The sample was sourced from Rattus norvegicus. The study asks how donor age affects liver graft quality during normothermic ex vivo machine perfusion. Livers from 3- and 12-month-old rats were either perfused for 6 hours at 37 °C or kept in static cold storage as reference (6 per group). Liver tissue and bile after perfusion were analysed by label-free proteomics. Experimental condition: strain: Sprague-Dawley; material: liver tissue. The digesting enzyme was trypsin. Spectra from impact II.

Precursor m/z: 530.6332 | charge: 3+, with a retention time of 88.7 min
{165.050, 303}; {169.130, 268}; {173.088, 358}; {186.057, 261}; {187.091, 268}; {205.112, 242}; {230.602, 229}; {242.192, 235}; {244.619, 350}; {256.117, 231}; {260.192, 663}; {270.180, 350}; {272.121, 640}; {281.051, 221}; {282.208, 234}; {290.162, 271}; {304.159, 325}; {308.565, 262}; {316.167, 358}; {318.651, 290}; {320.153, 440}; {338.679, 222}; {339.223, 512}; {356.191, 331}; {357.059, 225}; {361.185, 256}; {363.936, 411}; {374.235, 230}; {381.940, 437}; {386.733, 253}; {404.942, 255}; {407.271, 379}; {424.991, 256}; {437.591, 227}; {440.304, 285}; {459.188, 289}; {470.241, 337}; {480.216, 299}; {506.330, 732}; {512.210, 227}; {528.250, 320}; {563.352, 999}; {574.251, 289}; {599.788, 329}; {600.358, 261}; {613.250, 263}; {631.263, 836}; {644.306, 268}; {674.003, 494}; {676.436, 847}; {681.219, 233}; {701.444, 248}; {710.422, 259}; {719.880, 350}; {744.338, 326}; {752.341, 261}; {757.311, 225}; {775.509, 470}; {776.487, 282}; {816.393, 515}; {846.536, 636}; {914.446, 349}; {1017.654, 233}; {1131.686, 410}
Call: ATTGENGLAVIGVFLK
Assignment confidence: 99%
Runners-up: none found
Error: -2.9 ppm; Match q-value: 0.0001; Species: Rattus norvegicus; Measured neutral mass: 1588.878 Da; Stretches of unproven order: A1-T2, T3-N6, L15-K16
Annotation: [(173.088, "b2"), (260.192, "y2"), (270.180, "internal VIG"), (356.191, "internal NGLA"), (407.271, "y3"), (506.330, "y4"), (563.352, "y5"), (574.251, "b6"), (613.250, "b7-H2O"), (631.263, "b7"), (676.436, "y6"), (744.338, "b8"), (775.509, "y7"), (846.536, "y8"), (914.446, "b10")]